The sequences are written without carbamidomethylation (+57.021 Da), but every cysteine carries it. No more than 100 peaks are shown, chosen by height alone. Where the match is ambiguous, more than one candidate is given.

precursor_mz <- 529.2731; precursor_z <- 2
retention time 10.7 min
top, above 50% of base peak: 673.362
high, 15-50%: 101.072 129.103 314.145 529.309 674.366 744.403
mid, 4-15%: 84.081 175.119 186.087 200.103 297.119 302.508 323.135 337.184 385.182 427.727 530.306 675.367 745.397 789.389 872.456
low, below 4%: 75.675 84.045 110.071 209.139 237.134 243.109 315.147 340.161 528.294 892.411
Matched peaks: immonium Q-NH3 = 84.045, immonium Q = 101.072, y1 = 175.119, b2 = 186.087, int QA = 200.103, int NQ = 243.109, b3-NH3 = 297.119, b3 = 314.145, b3 isotope = 315.147, y6^2+ = 337.184, b4 = 385.182, y8-H2O^2+ = 427.727, y6 = 673.362, y6 isotope = 674.366, y6 2nd isotope = 675.367, y7 = 744.403, y8 = 872.456
Candidates, best first: {"ANQAPSSVQR": "90%"}
Molecular formula: C42H72N16O16 | Calculated monoisotopic mass: 1056.5312 Da | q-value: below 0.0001 | Precursor neutral mass: 1056.532 Da | Order not shown by the fragments: A1-N2, P5-Q9

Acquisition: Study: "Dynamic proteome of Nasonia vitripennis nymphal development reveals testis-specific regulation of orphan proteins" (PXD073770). The sample originates from Nasonia vitripennis. Cleaved with trypsin. Source instrument: Q Exactive HF.